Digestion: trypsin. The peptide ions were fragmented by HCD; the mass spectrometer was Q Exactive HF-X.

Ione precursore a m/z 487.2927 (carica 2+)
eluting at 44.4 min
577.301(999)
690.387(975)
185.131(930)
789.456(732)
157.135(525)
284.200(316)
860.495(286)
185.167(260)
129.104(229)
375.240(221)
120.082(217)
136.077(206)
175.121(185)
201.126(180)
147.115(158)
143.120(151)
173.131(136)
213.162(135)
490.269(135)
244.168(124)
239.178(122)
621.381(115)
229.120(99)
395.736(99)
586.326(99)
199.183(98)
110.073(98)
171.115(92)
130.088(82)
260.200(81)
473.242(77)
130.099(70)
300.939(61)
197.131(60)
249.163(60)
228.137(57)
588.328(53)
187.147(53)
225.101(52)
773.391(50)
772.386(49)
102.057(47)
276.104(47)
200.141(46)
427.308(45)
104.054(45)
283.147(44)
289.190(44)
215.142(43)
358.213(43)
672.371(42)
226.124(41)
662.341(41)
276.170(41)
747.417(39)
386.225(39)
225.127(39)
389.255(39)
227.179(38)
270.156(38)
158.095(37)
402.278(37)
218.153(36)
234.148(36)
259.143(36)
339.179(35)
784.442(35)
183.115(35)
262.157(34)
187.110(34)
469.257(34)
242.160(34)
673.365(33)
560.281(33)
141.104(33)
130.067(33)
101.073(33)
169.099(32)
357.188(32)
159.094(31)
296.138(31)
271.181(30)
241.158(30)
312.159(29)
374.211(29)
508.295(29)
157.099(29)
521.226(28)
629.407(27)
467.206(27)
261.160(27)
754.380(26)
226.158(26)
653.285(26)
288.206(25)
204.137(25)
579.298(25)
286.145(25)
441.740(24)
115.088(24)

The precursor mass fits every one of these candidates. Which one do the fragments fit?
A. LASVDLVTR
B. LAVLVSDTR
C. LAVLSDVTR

Choose C, LAVLSDVTR. Matched b and y ions per candidate: 6 for A, 8 for B and 10 for C.

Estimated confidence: very strong
Explained peaks: 143.120: internal AV-CO | 157.135: a2 | 158.095: y1-NH3 | 171.115: internal AV | 173.131: internal LS-CO | 175.121: y1 | 183.115: internal LS-H2O | 185.131: b2 | 185.167: internal VL-CO | 201.126: internal LS | 213.162: internal VL | 259.143: y2-NH3 | 276.170: y2 | 284.200: b3 | 358.213: y3-NH3 | 375.240: y3 | 386.225: y7-H2O++ | 473.242: y4-NH3 | 490.269: y4 | 577.301: y5 | 672.371: y6-H2O | 673.365: y6-NH3 | 690.387: y6 | 789.456: y7 | 860.495: y8